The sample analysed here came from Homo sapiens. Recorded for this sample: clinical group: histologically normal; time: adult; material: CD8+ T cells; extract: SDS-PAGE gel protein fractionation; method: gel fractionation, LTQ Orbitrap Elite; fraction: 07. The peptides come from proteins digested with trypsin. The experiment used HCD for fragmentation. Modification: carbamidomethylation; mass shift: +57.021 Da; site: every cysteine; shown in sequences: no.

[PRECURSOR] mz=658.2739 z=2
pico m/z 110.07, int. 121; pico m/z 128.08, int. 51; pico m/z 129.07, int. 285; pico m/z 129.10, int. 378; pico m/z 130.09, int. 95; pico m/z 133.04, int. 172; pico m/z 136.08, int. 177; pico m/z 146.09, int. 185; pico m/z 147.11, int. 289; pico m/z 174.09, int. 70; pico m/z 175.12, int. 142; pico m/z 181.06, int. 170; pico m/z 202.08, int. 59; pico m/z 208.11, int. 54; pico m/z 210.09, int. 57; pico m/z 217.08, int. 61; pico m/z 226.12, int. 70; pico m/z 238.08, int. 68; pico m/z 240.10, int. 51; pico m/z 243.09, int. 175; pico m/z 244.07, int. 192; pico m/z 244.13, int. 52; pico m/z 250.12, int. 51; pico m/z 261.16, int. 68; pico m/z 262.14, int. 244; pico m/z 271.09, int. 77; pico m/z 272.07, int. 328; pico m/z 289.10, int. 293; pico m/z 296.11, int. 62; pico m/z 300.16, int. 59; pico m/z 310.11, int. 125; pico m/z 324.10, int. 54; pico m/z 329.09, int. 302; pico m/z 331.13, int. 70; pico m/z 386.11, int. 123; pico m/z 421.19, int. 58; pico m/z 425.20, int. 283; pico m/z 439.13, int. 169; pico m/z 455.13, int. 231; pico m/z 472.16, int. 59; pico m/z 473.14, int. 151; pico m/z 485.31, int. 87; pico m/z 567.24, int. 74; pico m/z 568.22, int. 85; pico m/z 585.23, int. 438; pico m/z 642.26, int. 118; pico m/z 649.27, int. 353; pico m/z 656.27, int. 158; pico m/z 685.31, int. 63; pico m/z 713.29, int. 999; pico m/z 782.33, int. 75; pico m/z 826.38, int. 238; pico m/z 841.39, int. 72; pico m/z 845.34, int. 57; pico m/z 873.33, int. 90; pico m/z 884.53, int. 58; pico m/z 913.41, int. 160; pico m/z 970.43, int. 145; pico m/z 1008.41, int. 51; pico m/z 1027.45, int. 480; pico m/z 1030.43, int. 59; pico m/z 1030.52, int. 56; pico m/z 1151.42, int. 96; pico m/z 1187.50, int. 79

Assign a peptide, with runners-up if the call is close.
QCGGSLGACYDK - 0.99

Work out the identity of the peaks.
129.07: internal-GA, 129.10: y1-H2O, 130.09: y1-NH3, 133.04: imm. C(cam), 136.08: imm. Y, 147.11: y1, 202.08: internal-GGS, 244.13: y2-H2O, 262.14: y2, 271.09: b2-H2O, 272.07: b2-NH3, 289.10: b2, 296.11: internal-CY-CO, 324.10: internal-CY, 329.09: b3-NH3, 386.11: b4-NH3, 425.20: y3, 439.13: internal-CYD, 472.16: b5-H2O, 473.14: b5-NH3, 585.23: y4, 642.26: b7-H2O, 649.27: precursor-H2O²⁺, 656.27: y5, 713.29: y6, 826.38: y7, 873.33: b9-H2O, 913.41: y8, 970.43: y9, 1027.45: y10, 1151.42: b11-H2O

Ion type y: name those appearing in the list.
y1, y2, y3, y4, y5, y6, y7, y8, y9 and y10.